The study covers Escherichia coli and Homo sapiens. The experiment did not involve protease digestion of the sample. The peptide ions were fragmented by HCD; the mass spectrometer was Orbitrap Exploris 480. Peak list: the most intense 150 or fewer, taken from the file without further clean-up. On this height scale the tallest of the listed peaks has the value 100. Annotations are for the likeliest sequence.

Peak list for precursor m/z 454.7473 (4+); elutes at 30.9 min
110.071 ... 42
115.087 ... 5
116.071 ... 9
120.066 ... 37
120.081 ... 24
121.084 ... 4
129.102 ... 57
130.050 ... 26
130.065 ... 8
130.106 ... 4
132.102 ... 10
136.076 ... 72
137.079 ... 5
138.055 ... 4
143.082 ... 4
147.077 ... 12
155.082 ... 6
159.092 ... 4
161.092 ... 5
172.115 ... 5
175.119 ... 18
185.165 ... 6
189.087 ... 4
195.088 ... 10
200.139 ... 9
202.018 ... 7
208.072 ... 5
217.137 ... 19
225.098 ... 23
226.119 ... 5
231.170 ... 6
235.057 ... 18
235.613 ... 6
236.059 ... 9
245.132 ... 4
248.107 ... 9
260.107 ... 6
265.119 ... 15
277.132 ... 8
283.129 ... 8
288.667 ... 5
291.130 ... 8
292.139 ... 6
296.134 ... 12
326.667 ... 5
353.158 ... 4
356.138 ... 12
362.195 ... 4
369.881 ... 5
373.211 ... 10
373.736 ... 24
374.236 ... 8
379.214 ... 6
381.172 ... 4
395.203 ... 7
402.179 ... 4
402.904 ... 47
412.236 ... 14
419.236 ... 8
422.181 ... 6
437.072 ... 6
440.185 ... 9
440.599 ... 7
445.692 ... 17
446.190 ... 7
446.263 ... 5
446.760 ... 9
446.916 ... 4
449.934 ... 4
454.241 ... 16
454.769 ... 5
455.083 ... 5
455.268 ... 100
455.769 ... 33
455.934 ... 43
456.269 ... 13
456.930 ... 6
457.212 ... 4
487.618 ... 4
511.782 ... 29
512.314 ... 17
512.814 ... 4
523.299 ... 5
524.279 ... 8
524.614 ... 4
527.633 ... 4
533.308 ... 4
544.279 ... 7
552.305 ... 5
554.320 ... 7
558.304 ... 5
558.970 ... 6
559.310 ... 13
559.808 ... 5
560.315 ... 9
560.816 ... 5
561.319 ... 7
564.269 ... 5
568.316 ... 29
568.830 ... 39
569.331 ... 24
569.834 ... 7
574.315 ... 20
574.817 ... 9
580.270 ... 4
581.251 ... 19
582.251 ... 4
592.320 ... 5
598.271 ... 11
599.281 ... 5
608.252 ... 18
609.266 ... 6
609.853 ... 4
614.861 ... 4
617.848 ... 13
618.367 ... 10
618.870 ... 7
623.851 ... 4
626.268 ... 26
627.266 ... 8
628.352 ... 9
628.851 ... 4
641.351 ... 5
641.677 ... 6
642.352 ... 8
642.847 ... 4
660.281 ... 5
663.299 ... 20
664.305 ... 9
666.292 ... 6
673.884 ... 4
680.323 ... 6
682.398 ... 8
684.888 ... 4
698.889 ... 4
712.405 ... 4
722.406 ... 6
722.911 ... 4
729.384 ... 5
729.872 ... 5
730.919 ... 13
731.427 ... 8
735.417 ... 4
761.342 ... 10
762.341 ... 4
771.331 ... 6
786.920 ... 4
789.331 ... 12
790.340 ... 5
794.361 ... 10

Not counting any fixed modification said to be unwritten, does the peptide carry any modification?
Modified: yes (oxidation on M2).

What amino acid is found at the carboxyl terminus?
Arginine (R)

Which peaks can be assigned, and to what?
ion	m/z
Imm-H	110.071
Imm-Y	136.076
Imm-Y+i	137.079
b2-CH4SO	155.082
y1	175.119
b5(2+)	291.130
b3-CH4SO	292.139
b3	356.138
y6(2+)	373.736
y6(2+)+i	374.236
y7-H2O(2+)	446.263
y7-NH3(2+)	446.760
y12(3+)	487.618
y13(3+)	533.308
y9(2+)	568.830
y9(2+)+i	569.331
y9(2+)+2i	569.834
b5	581.251
b5+i	582.251
y10-NH3(2+)	609.853
y10(2+)	618.367
y10(2+)+i	618.870
b6-NH3	663.299
b6-NH3+i	664.305
y11-NH3(2+)	673.884
b6	680.323
y11(2+)	682.398
y12-NH3(2+)	722.406
y12-NH3(2+)+i	722.911
y12(2+)	730.919
y12(2+)+i	731.427
b7	794.361

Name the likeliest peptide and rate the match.
AM(+15.99)HPQVNIYSVTRKR - 99%
Probable co-eluting peptide: SHAGSWYT (2+), giving y1 120.066, b2 225.098, y2 283.129, b3 296.134, b4 353.158, b6 626.268, b7 789.331